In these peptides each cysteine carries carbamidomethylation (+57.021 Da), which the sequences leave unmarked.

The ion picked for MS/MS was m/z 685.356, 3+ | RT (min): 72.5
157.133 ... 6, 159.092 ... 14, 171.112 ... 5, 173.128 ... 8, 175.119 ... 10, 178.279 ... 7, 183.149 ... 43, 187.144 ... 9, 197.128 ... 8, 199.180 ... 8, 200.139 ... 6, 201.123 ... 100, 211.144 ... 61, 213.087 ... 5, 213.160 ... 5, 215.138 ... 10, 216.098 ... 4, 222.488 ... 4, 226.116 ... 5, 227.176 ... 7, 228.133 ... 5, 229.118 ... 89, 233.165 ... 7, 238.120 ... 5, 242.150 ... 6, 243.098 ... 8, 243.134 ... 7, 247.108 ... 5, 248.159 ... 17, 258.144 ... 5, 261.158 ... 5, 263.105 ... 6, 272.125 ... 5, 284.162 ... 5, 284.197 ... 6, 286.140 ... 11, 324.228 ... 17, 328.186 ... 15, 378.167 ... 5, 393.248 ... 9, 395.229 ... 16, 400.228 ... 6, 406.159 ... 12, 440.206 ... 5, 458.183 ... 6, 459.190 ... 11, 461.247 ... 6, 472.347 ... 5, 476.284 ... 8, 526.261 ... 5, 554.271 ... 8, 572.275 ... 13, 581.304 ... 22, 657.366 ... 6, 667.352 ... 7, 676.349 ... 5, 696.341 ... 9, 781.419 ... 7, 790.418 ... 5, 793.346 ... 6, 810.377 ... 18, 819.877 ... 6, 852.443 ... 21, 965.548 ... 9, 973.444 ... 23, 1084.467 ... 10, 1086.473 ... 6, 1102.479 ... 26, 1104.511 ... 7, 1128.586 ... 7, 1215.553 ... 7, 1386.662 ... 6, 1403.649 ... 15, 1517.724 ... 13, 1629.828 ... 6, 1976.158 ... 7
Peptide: DLVPLISTLEYNDWFTK, firm, 99%
PTMs: none | Formula: C97H144N20O29 | Monoisotopic mass: 2053.0408 Da | Bond coverage: 12 of 16 | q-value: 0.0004
Assignments: 159.092 (imm(W)), 183.149 (int. PL-CO), 187.144 (int. TL-CO), 197.128 (int. VP), 199.180 (int. LI-CO), 201.123 (a2), 211.144 (int. PL), 213.160 (int. LV), 215.138 (int. TL), 227.176 (int. LI), 229.118 (b2), 243.134 (int. LE), 248.159 (y2), 324.228 (int. PLI), 328.186 (b3), 395.229 (y3), 581.304 (y4), 696.341 (y5), 793.346 (y6-NH3), 810.377 (y6), 973.444 (y7), 1084.467 (y8-H2O), 1102.479 (y8), 1215.553 (y9), 1403.649 (y11), 1629.828 (y13)

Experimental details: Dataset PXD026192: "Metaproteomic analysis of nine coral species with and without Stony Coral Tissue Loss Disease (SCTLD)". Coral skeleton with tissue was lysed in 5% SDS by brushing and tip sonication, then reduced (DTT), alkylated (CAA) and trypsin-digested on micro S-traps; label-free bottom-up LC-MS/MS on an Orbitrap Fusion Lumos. Peptides were produced with trypsin as the protease. Instrument used: Orbitrap Fusion Lumos.